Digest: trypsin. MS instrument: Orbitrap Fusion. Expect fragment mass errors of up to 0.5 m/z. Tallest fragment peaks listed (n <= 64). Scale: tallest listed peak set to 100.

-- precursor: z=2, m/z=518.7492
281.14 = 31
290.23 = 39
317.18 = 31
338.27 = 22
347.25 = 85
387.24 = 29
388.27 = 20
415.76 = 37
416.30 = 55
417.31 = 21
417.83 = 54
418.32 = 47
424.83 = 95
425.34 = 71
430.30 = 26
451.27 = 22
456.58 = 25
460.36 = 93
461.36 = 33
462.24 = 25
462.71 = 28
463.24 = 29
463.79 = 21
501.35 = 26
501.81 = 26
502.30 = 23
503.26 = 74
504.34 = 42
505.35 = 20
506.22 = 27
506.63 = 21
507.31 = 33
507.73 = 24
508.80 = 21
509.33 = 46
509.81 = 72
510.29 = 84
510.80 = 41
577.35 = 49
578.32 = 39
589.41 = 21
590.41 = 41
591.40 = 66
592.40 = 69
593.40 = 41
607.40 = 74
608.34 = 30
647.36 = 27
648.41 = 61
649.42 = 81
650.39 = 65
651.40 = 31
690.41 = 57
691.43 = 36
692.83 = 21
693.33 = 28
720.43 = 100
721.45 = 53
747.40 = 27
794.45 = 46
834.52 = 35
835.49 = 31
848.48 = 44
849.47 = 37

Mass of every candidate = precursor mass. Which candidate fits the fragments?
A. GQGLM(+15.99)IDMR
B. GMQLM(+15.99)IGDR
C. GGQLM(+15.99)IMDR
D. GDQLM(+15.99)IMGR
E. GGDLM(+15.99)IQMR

Option B.

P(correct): 99%
Peaks accounted for: y2 290.23; b3 317.18; y3 347.25; y7^2+ 424.83; b4 430.30; y4 460.36; y4 isotope 461.36; precursor-H2O^2+ 509.81; b5 577.35; y5 607.40; y5 isotope 608.34; b6 690.41; y6 720.43; y6 isotope 721.45; b7 747.40; y7 848.48